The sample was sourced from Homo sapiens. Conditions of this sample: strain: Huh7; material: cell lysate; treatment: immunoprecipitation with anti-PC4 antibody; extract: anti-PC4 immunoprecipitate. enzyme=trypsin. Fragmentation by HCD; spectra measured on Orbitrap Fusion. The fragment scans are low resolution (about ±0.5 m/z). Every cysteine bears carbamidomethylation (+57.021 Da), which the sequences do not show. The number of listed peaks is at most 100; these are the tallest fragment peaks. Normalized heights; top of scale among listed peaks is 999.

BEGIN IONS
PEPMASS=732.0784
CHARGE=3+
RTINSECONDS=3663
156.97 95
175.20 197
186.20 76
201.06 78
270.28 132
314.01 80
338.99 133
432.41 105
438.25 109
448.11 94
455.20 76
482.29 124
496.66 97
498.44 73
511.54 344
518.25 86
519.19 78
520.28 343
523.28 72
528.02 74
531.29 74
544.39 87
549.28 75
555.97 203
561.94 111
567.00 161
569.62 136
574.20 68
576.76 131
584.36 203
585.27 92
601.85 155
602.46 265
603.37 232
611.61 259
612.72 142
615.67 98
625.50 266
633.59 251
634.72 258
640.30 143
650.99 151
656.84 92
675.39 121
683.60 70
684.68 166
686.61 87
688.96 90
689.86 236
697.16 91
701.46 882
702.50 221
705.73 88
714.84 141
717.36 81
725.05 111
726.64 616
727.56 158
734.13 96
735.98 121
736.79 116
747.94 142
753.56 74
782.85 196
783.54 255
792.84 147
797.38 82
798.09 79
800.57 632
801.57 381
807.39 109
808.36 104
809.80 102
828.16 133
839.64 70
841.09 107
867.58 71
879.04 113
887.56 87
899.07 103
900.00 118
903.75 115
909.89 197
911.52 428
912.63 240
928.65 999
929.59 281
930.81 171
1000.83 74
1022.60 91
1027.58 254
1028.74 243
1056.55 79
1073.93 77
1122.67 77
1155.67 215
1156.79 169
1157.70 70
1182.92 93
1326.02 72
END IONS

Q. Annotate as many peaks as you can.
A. 175.20 = y(1), 432.41 = y(3), 602.46 = y(5), 701.46 = y(6), 800.57 = y(7), 928.65 = y(8), 1027.58 = y(9), 1155.67 = y(10), 792.84 = y(14)²⁺, 270.28 = b(2), 482.29 = b(4), 611.61 = b(5), 911.52 = b(8), 520.28 = b(9)²⁺, 797.38 = b(14)²⁺, 683.60 = y(6)-H2O, 511.54 = b(9)-H2O²⁺, 584.36 = b(10)²⁺ or y(5)-H2O, 702.50 = y(6) iso1, 801.57 = y(7) iso1, 912.63 = b(8) iso1, 929.59 = y(8) iso1, 1156.79 = y(10) iso1

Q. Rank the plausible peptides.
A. LRVLEDGKQQVQVVGLQER (prob. 99%)

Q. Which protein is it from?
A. Kinesin-like protein KIF2A (KIF2A, O00139), residues 384 to 402.